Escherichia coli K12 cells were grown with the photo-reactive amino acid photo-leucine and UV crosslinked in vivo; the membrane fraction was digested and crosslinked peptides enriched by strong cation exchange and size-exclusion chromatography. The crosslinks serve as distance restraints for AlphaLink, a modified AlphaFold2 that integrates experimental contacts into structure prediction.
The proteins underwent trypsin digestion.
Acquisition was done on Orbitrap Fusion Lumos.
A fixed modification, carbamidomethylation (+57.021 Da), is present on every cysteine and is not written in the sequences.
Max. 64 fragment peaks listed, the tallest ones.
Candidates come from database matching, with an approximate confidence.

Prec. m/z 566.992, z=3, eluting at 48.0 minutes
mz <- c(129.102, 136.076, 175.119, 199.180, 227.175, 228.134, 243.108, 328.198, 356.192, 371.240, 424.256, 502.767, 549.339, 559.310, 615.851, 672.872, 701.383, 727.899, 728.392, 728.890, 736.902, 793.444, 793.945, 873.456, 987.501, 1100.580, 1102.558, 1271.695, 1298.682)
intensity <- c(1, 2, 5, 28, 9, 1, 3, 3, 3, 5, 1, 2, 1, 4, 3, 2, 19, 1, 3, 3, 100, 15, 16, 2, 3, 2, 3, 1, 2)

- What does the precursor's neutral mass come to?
  1697.954 Da, the result of (m/z minus 1.00728) times 3.

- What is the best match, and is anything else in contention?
  #1 IIAGNIINFSREPVR | 0.99

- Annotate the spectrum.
  175.12 y1 | 199.18 a2 | 227.18 b2 | 228.13 internal NI | 243.11 internal AGN | 356.19 internal IAGN | 371.24 y3 | 502.77 y8(2+) | 559.31 y9(2+) | 615.85 y10(2+) | 672.87 y11(2+) | 701.38 y12(2+) | 727.90 y13-H2O(2+) | 728.39 y13-NH3(2+) | 728.89 y13-NH3(2+)+i | 736.90 y13(2+) | 793.44 y14(2+) | 793.95 y14(2+)+i | 873.46 y7-NH3 | 987.50 y8-NH3 | 1100.58 y9-NH3

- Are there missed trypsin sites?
  The enzyme failed to cut after R11, giving a count of 1.

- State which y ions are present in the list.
  y1, y3, y8, y9, y10, y11, y12, y13 and y14.

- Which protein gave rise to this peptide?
  Small-conductance mechanosensitive channel (mscS, P0C0S2), residues 170 to 184.

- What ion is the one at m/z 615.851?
  The m/z 615.851 peak is y10(2+), meaning the last 10 residues (IINFSREPVR), charge 2+.